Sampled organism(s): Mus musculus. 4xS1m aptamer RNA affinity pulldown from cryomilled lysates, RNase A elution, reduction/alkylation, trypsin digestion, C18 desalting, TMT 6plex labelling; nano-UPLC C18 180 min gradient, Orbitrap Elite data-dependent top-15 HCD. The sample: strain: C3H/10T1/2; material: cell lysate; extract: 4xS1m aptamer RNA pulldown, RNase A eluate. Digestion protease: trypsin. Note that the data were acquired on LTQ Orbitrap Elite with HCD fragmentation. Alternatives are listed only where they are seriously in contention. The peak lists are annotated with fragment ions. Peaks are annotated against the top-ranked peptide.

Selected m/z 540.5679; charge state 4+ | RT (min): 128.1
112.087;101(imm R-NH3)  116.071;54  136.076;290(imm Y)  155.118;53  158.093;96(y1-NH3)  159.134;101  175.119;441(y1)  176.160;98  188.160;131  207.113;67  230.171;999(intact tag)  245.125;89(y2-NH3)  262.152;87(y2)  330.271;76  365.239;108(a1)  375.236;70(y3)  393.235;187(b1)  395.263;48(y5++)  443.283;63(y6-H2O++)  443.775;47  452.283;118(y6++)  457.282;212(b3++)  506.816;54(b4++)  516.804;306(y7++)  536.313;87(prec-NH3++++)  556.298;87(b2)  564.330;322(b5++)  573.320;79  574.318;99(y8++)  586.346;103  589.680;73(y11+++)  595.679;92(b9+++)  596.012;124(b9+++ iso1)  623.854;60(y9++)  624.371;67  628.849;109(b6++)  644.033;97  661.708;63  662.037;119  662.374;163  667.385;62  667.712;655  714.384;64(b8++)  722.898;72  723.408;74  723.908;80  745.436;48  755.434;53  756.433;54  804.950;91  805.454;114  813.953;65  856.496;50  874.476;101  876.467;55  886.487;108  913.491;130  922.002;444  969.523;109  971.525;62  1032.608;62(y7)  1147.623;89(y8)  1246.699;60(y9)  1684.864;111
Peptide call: [TMT6plex]-YYK[TMT6plex]VDENGK[TMT6plex]ISR (prob. 0.99)
Mods: a TMT 6/10/11-plex tag on the N-terminus, a TMT 6/10/11-plex tag on K3 and a TMT 6/10/11-plex tag on K9 | Formula: C89[13C]12H162N21[15N]3O27 | Theoretical neutral mass: 2158.2355 Da | Error: +3.2 ppm | Share of listed intensity explained: 54% | Bond coverage: 11 of 11 | Taxon: Mus musculus | Observed mass: 2158.242 Da | Residues the ladder does not order: none